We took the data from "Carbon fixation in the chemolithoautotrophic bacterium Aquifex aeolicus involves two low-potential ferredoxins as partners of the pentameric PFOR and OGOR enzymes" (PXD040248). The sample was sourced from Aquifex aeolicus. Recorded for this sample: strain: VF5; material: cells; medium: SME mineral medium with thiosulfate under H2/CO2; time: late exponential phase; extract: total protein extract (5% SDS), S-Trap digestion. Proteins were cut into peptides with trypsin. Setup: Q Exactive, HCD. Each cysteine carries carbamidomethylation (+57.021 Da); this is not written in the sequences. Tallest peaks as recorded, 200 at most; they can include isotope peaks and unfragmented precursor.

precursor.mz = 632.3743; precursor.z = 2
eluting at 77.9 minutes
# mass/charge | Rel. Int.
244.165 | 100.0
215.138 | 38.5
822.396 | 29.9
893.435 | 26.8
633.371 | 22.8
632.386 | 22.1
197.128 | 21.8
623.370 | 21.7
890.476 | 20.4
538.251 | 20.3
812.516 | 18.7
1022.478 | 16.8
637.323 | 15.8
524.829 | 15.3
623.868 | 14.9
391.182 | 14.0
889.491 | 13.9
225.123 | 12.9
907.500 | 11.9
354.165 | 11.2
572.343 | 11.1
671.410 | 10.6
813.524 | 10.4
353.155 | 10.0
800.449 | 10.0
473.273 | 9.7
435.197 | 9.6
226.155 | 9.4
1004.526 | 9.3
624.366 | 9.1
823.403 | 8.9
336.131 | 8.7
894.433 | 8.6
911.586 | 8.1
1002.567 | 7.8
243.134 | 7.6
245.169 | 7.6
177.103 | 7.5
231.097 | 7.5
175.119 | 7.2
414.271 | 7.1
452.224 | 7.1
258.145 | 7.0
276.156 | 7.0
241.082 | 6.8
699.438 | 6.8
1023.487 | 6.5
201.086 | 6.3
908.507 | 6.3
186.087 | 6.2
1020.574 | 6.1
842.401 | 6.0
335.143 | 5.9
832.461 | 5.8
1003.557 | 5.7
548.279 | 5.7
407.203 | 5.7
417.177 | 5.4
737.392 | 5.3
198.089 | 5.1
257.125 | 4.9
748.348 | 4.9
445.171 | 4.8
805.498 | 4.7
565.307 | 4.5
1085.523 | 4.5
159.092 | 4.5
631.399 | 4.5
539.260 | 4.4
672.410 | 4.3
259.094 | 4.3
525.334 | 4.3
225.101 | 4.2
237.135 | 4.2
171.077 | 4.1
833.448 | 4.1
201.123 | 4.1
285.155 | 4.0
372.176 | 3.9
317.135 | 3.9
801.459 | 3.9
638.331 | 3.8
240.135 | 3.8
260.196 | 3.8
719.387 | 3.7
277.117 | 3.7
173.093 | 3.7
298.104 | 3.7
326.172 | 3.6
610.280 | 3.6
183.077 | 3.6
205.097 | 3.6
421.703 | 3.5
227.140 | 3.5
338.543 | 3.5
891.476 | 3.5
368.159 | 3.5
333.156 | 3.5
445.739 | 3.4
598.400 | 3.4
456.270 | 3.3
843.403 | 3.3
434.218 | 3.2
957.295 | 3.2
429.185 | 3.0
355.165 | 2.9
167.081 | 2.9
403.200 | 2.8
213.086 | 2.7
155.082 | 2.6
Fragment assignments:
TA-H2O internal: 155.082
TA internal: 173.093
LT-H2O internal: 197.128
b2-H2O: 198.089
LT internal: 215.138
y2-H2O: 226.155
y2-NH3: 227.140
HV internal: 237.135
y2: 244.165
y2 13C: 245.169
b3-H2O: 335.143
b3-NH3: 336.131
b3: 353.155
y4: 414.271
b4-H2O: 434.218
b4-NH3: 435.197
b9-NH3²⁺: 445.739
b4: 452.224
y10²⁺: 524.829
y10²⁺ 13C: 525.334
b5-NH3: 548.279
b5: 565.307
precursor-H2O²⁺: 623.370
precursor-H2O²⁺ 13C: 623.868
precursor-H2O²⁺ 13C2: 624.366
y7: 699.438
b7-H2O: 719.387
b7: 737.392
y8: 812.516
y8 13C: 813.524
b8-H2O: 832.461
b8-NH3: 833.448
b9-H2O: 889.491
b9-NH3: 890.476
b9-NH3 13C: 891.476
b9: 907.500
b9 13C: 908.507
y9: 911.586
b10-H2O: 1002.567
b10-NH3: 1003.557
b10: 1020.574
Possible peptides:
* QSHVLTAIGIPK: 99%
Modified residues: none
Monoisotopic mass: 1262.7347 Da
Precursor error: -0.5 ppm
Matched intensity: 48%
Species: Aquifex aeolicus
Precursor neutral mass: 1262.734 Da
Order not fixed by the main ion series: Q1-S2, T6-A7, P11-K12
Probably mixed in: ELEAGQVFDEK (2+), giving b2 243.134, y2 276.156, b3 372.176, y3 391.182, y4 538.251, y7 822.396, y8 893.435, y9 1022.478